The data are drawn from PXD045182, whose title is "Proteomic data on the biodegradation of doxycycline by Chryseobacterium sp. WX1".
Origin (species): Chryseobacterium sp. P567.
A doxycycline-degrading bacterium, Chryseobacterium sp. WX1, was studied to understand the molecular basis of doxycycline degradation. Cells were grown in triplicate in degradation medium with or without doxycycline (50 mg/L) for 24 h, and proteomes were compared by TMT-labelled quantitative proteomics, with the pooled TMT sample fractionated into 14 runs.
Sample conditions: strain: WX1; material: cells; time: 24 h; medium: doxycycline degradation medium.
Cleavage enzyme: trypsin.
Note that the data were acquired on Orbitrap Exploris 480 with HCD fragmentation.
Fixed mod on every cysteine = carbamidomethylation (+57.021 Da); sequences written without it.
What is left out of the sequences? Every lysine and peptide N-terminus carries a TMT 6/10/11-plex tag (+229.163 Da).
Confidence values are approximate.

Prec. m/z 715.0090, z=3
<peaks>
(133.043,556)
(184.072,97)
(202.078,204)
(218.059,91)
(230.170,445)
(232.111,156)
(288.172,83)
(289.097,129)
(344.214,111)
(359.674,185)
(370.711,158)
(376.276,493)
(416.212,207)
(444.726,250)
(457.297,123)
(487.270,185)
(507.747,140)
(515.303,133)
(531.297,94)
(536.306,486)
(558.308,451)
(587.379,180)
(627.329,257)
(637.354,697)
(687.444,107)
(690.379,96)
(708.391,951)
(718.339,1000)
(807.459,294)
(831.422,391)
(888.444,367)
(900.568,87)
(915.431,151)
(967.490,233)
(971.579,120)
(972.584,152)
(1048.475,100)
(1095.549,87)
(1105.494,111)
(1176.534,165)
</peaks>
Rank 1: DAAACIGCGACVATCK - near certain
Modifications: only the fixed ones | Precursor mass error: -2.1 ppm | Cleavages seen: 13 of 15 | Observed mass: 2142.005 Da | Order taken from the database: D1-A3
What each peak is:
ion	m/z
immonium C(cam)	133.043
int GC	218.059
intact tag	230.170
int CGA	289.097
y1	376.276
b3	487.270
y2	536.306
b4	558.308
y3	637.354
y4-H2O	690.379
y4	708.391
b5	718.339
y5	807.459
b6	831.422
b7	888.444
y6	967.490
b8	1048.475
y8	1095.549
b9	1105.494
b10	1176.534